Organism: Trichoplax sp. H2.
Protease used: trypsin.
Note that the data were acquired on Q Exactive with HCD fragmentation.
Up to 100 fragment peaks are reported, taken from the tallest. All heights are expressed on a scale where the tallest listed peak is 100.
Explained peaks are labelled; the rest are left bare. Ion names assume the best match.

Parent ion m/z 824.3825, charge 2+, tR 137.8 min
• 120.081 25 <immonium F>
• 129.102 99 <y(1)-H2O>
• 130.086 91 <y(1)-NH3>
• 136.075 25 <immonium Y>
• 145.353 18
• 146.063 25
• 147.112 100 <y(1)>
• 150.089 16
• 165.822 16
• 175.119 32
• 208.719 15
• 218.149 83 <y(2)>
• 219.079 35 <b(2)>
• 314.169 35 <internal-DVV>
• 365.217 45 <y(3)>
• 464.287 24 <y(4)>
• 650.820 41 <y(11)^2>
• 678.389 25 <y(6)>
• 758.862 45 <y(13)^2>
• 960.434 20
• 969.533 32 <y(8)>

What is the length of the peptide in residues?
It has 14 residues.

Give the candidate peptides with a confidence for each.
MSESDEYKDVVFAK
Reliability: 99%